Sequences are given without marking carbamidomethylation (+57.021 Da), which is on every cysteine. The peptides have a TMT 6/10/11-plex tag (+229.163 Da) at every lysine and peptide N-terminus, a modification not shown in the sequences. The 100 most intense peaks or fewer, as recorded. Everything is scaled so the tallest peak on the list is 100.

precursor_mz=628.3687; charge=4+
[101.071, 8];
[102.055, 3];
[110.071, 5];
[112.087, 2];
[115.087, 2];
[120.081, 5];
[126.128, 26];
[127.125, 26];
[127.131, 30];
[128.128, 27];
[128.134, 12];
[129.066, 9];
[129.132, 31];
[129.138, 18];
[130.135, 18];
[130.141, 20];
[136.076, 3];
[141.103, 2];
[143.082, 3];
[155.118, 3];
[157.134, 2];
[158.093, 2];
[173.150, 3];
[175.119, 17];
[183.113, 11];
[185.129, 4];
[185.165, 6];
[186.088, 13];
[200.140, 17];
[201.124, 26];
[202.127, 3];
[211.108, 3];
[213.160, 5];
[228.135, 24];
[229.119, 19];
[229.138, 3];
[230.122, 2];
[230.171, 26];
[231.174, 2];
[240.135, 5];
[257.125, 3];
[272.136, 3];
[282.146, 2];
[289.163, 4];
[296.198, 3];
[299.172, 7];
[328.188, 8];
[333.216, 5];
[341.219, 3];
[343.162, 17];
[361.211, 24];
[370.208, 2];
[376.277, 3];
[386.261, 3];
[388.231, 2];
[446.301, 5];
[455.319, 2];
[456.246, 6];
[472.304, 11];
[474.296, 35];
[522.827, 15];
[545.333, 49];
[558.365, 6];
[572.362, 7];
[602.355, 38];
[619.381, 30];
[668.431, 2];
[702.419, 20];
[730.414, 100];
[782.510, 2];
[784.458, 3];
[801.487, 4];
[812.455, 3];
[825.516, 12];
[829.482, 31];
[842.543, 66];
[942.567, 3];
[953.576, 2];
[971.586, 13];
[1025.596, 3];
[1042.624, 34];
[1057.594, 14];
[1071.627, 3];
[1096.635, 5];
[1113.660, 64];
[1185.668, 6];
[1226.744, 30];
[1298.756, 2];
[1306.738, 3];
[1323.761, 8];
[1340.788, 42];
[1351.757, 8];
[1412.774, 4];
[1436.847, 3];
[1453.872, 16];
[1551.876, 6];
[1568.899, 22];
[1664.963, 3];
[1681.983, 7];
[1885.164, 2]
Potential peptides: {"MIAGQVLDINLAAEPKVNR": 0.99}
PTMs: only the fixed ones; Elemental formula: C105[13C]8H194N28[15N]2O31S; Calculated mass: 2509.4456 Da; Intensity explained: 88%; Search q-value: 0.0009; Protein match: Heterogeneous nuclear ribonucleoproteins C1/C2 (HNRNPC, P07910); Taxon: Homo sapiens; Stretches of unproven order: P15-K16
Assigned peaks: y1 = 175.119, y2 = 289.163, y3 = 388.231, y5 = 842.543, y6 = 971.586, y7 = 1042.624, y8 = 1113.660, y9 = 1226.744, y10 = 1340.788, y11 = 1453.872, y12 = 1568.899, y13 = 1681.983, b1 = 361.211, b2 = 474.296, b3 = 545.333, b4 = 602.355, b5 = 730.414, b6 = 829.482, b7 = 942.567, b8 = 1057.594, y1-NH3 = 158.093, y2-NH3 = 272.136, y5-NH3 = 825.516, y6-H2O = 953.576, y7-NH3 = 1025.596, y8-NH3 = 1096.635, y10-NH3 = 1323.761, y11-NH3 = 1436.847, y12-NH3 = 1551.876, y13-NH3 = 1664.963, b6-NH3 = 812.455, a1 = 333.216, a2 = 446.301, a5 = 702.419, a6 = 801.487, internal AA-CO = 115.087, internal AG = 129.066, internal AA = 143.082, internal IA-CO = 157.134, internal IA = 185.129, internal VL-CO = 185.165, internal GQ = 186.088, internal QV-CO = 200.140, internal LD-CO = 201.124, internal VL = 213.160, internal QV = 228.135, internal LD = 229.119, internal AGQ = 257.125, internal NLA = 299.172, internal VLD = 328.188, internal QVL = 341.219, internal DIN = 343.162, internal IAGQ = 370.208, internal PK = 455.319, internal QVLD = 456.246, internal PKVN = 668.431, immonium Q = 101.071, immonium E = 102.055, immonium R-NH3 = 112.087, tag ion = 230.171, reporter = 126.128, reporter = 127.125, reporter = 127.131, reporter = 128.128, reporter = 128.134, reporter = 129.132, reporter = 129.138, reporter = 130.135, reporter = 130.141, internal LD-CO isotope = 202.127, internal QV isotope = 229.138, internal LD isotope = 230.122, tag ion isotope = 231.174

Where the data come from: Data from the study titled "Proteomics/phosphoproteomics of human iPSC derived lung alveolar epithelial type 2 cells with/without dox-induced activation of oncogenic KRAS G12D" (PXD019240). The sample was sourced from Homo sapiens. The sample: strain: iPSC line with NKX2-1 GFP and SFTPC tdTomato reporters; material: iPSC-derived alveolar epithelial type 2 cells; genotype: doxycycline-inducible KRAS G12D in AAVS1; extract: whole proteome; tmt mix: doxycycline vs vehicle. The proteins had been digested by trypsin. MS/MS acquired on Q Exactive HF-X. Charge deconvolution was applied to those fragments whose charge was readable.